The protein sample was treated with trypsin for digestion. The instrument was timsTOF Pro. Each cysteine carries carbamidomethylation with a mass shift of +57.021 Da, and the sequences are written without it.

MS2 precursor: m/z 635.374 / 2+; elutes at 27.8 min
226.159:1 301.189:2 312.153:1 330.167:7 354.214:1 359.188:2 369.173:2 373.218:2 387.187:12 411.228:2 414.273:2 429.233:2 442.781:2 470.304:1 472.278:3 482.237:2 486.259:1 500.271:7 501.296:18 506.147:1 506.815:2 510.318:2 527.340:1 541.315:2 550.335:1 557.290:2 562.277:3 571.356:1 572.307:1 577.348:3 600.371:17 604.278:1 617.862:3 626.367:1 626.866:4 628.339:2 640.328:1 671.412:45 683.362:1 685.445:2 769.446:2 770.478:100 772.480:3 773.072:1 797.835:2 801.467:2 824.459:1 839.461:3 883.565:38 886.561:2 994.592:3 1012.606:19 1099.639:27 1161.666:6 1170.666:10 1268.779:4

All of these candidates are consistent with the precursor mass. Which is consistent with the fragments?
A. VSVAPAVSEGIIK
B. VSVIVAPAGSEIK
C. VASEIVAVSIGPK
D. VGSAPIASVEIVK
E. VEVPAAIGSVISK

The answer is C. Matched fragment ions of the b and y series: 1 for A, 1 for B, 14 for C, 2 for D and 2 for E.

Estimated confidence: firm
Fragment matches:
770.478,y_8
671.412,y_7
883.565,y_9
1099.639,y_11
1012.606,y_10
501.296,y_5
600.371,y_6
387.187,b_4
1170.666,y_12
500.271,b_5
330.167,int. SEI
626.866,p-NH3(2+)
994.592,y_10-H2O
472.278,a_5
429.233,int. SEIV
369.173,b_4-H2O
541.315,y_11-H2O(2+)
506.815,y_10(2+)
769.446,b_8
301.189,y_3
414.273,y_4
626.367,p-H2O(2+)